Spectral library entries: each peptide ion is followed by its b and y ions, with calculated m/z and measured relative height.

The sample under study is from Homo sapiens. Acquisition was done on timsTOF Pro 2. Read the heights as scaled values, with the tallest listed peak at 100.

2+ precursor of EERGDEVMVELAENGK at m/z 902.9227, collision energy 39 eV
[
(318.177 : 54) y3
(447.220 : 50) y4
(518.257 : 34) y5
(631.341 : 50) y6
(760.384 : 100) y7
(815.353 : 38) b7
(859.452 : 29) y8
(946.393 : 9) b8
(1174.505 : 64) b10
]

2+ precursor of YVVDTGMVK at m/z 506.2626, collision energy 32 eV
[
(377.222 : 100) y3
(434.243 : 49) y4
(535.291 : 51) y5
(650.318 : 74) y6
(749.386 : 60) y7
(848.455 : 56) y8
]

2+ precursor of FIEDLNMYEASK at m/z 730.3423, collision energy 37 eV
[
(390.202 : 45) b3
(434.225 : 100) y4
(505.229 : 98) b4
(597.288 : 98) y5
(728.328 : 45) y6
(732.356 : 40) b6
(842.371 : 55) y7
(863.397 : 40) b7
(955.455 : 28) y8
(1070.482 : 72) y9
(1199.525 : 70) y10
]

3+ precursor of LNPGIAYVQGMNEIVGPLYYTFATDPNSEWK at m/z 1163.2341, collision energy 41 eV
[
(333.192 : 62) y2
(495.293 : 73) b5
(566.330 : 29) b6
(729.393 : 57) b7
(760.362 : 74) y6
(811.362 : 68) y13 2+
(828.461 : 46) b8
(875.389 : 100) y7
(916.430 : 76) y15 2+
(944.941 : 62) y16 2+
(956.520 : 24) b9
(976.437 : 10) y8
(994.475 : 56) y17 2+
(1144.582 : 19) b11
(1258.625 : 54) b12
(1295.590 : 19) y11
(1380.155 : 9) y24 2+
(1458.654 : 36) y12
(1599.820 : 60) b15
(1656.841 : 10) b16
]

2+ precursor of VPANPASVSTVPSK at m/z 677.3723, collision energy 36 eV
[
(268.166 : 17) b3
(331.198 : 100) y3
(382.208 : 53) b4
(430.266 : 65) y4
(550.298 : 24) b6
(618.346 : 28) y6
(637.330 : 54) b7
(804.446 : 37) y8
(875.483 : 49) y9
(924.479 : 24) b10
(972.536 : 34) y10
(1023.547 : 47) b11
(1086.579 : 8) y11
(1157.616 : 43) y12
(1254.669 : 26) y13
]

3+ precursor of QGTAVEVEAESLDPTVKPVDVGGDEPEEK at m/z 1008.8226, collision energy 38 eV
[
(287.135 : 30) b3
(358.172 : 37) b4
(457.241 : 37) b5
(502.251 : 55) y4
(586.283 : 53) b6
(587.267 : 35) y11 2+
(635.794 : 100) y12 2+
(685.352 : 23) b7
(699.841 : 67) y13 2+
(803.342 : 21) y7
(814.394 : 67) b8
(848.425 : 19) y16 2+
(860.363 : 17) y8
(905.939 : 20) y17 2+
(962.481 : 41) y18 2+
(1005.997 : 62) y19 2+
(1033.518 : 66) b20 2+
(1070.518 : 46) y20 2+
(1074.459 : 29) y10
(1106.037 : 36) y21 2+
(1170.558 : 24) y22 2+
(1220.092 : 50) y23 2+
(1284.614 : 42) y24 2+
(1329.617 : 28) b13
(1369.666 : 22) y26 2+
(1420.190 : 53) y27 2+
]

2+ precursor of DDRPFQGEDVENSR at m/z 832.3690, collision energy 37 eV
[
(376.194 : 100) y3
(387.162 : 78) b3
(604.305 : 97) y5
(1060.433 : 75) b9
(1489.619 : 28) b13
]

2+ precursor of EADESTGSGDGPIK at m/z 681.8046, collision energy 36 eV
[
(414.271 : 75) y4
(445.157 : 100) b4
(529.298 : 65) y5
(586.320 : 78) y6
(673.352 : 65) y7
(730.373 : 94) y8
(831.421 : 82) y9
(918.453 : 73) y10
(1047.495 : 86) y11
(1162.522 : 35) y12
(1216.496 : 68) b13
]